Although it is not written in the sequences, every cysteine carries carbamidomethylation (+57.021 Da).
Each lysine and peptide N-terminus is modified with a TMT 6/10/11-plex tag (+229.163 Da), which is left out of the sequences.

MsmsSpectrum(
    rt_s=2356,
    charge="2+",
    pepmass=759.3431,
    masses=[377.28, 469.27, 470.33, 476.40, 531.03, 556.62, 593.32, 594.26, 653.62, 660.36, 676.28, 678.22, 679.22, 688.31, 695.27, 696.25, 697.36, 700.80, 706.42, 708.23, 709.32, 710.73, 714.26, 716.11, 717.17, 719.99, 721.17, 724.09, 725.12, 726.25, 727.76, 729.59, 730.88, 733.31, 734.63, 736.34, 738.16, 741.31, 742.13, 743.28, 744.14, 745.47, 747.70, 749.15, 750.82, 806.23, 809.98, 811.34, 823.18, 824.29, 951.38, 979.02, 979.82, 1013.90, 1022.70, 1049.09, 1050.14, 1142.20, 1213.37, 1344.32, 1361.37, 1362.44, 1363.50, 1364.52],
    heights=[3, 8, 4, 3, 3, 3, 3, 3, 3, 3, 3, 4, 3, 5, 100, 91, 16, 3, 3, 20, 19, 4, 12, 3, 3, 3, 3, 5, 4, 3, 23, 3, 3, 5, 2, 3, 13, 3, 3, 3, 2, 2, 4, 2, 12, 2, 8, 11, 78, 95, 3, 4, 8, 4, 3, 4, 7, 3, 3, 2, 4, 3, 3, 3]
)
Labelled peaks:
y3	469.27
y5	695.27
b1	377.28
b3	593.32
b4	708.23
b5	823.18
y5-NH3	678.22
Peptide: FSEDDPEYMR
ID confidence: high, 99%
Competing matches: none in contention
Modifications: only the fixed ones | Error: +0.6 ppm | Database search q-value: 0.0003 | Precursor neutral mass: 1516.672 Da

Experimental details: The analysed material came from Homo sapiens. Experimental condition: run type: fraction series; material: hiPSC-derived pancreatic endocrine cells and adult pancreatic islets (mixed in TMT pool); extract: basic pH reversed-phase peptide fraction. Protein cleavage by trypsin. Instrument: Orbitrap Fusion (fragmentation by CID). Low-resolution MS/MS; allow 0.5 m/z on fragment masses.